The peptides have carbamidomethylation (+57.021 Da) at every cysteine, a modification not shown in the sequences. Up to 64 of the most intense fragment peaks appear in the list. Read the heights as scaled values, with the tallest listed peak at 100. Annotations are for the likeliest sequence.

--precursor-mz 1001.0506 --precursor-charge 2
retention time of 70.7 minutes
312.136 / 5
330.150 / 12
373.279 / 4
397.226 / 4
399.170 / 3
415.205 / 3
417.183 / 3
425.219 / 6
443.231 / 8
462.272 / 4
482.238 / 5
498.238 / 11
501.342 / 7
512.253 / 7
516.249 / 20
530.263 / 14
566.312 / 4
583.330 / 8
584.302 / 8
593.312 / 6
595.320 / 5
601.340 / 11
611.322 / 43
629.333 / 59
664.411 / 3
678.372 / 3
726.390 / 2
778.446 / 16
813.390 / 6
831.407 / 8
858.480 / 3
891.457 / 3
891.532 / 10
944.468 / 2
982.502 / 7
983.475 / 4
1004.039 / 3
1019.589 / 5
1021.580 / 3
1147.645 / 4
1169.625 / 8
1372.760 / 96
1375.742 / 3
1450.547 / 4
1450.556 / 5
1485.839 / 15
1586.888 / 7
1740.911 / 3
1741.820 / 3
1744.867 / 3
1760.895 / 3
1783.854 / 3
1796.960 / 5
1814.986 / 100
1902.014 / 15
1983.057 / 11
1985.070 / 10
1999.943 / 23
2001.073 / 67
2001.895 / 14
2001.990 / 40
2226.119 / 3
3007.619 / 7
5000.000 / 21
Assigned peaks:
ion	m/z
y3 +LLK	373.279
y4 +Q	501.342
y5 +Y	664.411
y6 +N	778.446
y7 +I	891.532
y8 +Q	1019.589
y9 +Q	1147.645
y11 +PQ	1372.760
y12 +I	1485.839
y13 +T	1586.888
y15 +PM	1814.986
y16 +S	1902.014
b4	415.205
b5 +T	516.249
b6 +I	629.333
b7 +P	726.390
b9 +QQ	982.502
y11-NH3^2	678.372
y15-H2O	1796.960
b5-H2O	498.238
b6-H2O	611.322
a6	601.340
precursor	2001.073
PMT-H2O internal	312.136
PMT internal	330.150
SPMT internal	417.183
PMTI internal	443.231
PQQQ internal	482.238
PQQQI internal	595.320
Candidate: VSPMTIPQQQINYQLLK
Confidence: uncertain, 50%
Close rivals: VSPMTLPQQQINYQLLK (uncertain, 50%)
Mass alone cannot separate the I and L versions.
Observed mass: 2000.087 Da

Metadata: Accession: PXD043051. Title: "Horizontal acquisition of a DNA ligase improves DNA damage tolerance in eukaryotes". The biological source of the sample is Adineta vaga. Experimental condition: material: whole animal soluble protein extract. Cleavage enzyme: trypsin. Acquisition instrument: timsTOF Pro.